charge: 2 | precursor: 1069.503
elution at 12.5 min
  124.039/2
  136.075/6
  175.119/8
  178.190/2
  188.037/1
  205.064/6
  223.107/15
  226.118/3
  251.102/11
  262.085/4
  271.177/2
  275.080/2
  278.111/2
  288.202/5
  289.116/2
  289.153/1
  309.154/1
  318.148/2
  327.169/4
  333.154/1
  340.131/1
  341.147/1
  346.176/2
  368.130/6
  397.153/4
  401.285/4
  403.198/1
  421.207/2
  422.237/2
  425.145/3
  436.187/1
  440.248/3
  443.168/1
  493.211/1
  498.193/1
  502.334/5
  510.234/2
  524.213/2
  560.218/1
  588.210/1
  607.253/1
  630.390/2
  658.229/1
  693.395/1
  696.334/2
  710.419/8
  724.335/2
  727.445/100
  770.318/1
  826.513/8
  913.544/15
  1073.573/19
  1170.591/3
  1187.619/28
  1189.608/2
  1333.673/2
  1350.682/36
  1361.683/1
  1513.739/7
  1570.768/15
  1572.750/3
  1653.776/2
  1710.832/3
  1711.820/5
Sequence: SYIGM(ox)GYYNC(cam)SVPQTILR (0.99)
Modified residues: oxidation on M5 and carbamidomethylation on C10
Elemental formula: C94H144N24O29S2
Share of listed intensity explained: 85%
What each peak is:
ion	m/z
imm. Y	136.08
y1	175.12
internal GM(ox)	205.06
a2	223.11
internal PQ	226.12
b2	251.10
internal GM(ox)G	262.09
y2-NH3	271.18
internal NC(cam)	275.08
internal YN	278.11
y2	288.20
internal IGM(ox)	318.15
b3-H2O	346.18
y3	401.29
b4-H2O	403.20
b4	421.21
internal GM(ox)GY	425.15
internal PQTI	440.25
y4	502.33
b6-H2O	607.25
y5	630.39
y6-NH3	710.42
y6	727.45
b7-H2O	770.32
y7	826.51
y8	913.54
y9	1073.57
y10-NH3	1170.59
y10	1187.62
y11	1350.68
y12	1513.74
y13	1570.77
y15-CH4SO	1710.83

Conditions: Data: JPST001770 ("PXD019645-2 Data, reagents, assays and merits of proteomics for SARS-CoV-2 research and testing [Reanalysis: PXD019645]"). Cleavage enzyme: trypsin. The instrument used was Orbitrap Fusion Lumos.